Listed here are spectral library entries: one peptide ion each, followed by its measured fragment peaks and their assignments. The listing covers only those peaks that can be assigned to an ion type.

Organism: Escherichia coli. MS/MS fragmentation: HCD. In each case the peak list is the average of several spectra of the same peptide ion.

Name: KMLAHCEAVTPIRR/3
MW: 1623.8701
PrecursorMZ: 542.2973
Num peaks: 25
101.108 6 a1
102.056 9 imm. E
104.053 7 imm. M
110.072 100 imm. H
112.088 9 imm. R-NH3
175.119 62 y1
243.117 5 b2-NH3
271.183 9 y4 2+
312.113 8 AHC internal
322.188 10 LAH internal
355.217 7 b3-H2O
367.246 6 PIR internal
370.119 7 HCE internal
406.759 7 y7 2+
522.786 15 y9 2+
524.333 13 y4-NH3
625.380 9 y5-NH3
626.834 25 y11 2+
642.407 8 y5
683.376 21 y12 2+
748.896 16 y13 2+
795.486 6 y7-NH3
924.526 8 y8-NH3
1027.534 16 y9-NH3
1044.562 7 y9
How sure: 99%

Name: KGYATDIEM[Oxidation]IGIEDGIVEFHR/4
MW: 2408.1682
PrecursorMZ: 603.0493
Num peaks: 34
102.055 40 imm. E
120.081 20 imm. F
136.076 20 imm. Y
175.119 34 y1
233.132 24 M[Oxidation]I-CO internal
243.134 11 IE internal
259.075 18 EM[Oxidation]-H2O internal
261.126 12 M[Oxidation]I internal
277.085 34 EM[Oxidation] internal
286.141 8 DGI internal
312.178 21 y2
344.182 16 y5 2+
420.225 14 b4
429.237 13 y7 2+
459.247 49 y3
486.749 20 y8 2+
513.232 18 b9 2+
542.264 32 y9-H2O 2+
551.270 33 y9 2+
588.289 77 y4
607.811 13 y10 2+
687.357 100 y5
692.863 23 y12 2+
721.382 13 a7
731.369 11 b7-H2O
749.382 67 b7
800.438 16 y6
857.462 38 y7
878.425 65 b8
961.461 14 b9-CH4SO
972.489 60 y8
1025.459 47 b9
1101.531 47 y9
1271.635 13 y11
How sure: 99%